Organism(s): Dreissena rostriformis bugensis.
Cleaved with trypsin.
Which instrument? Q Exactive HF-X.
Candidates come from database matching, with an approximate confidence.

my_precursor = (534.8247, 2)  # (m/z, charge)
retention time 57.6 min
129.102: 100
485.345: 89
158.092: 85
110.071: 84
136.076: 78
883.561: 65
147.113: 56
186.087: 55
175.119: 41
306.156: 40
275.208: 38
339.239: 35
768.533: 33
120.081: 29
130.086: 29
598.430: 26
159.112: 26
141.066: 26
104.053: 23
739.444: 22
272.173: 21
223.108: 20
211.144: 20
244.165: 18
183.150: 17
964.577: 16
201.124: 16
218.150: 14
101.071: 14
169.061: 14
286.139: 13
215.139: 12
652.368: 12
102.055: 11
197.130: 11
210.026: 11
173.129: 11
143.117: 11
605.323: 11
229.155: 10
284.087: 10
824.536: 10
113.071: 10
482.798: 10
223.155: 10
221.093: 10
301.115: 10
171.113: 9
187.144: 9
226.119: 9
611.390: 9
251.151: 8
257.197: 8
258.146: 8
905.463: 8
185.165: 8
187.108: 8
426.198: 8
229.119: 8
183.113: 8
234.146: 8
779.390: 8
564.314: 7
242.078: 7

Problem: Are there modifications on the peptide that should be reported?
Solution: No.

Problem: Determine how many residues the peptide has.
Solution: Peptide length = 10 residues.

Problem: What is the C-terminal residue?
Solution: K (lysine).

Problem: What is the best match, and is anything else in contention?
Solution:
1. NADGLLPIKK, probability 0.99

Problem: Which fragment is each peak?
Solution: 129.102 (y1-H2O) | 485.345 (y4) | 158.092 (a2) | 883.561 (y8) | 147.113 (y1) | 186.087 (b2) | 275.208 (y2) | 339.239 (PIK internal) | 768.533 (y7) | 130.086 (y1-NH3) | 598.430 (y5) | 169.061 (b2-NH3) | 286.139 (DGL internal) | 284.087 (b3-NH3) | 301.115 (b3) | 257.197 (y2-H2O)

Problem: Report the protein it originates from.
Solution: Fibronectin type III-like domain-containing protein (DPMN_050007, A0A9D4HLU8, Dreissena polymorpha), residues 385 to 394.

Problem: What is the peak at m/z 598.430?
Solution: m/z 598.430 is assigned as y5, that is, the last 5 residues (LPIKK), charge 1+.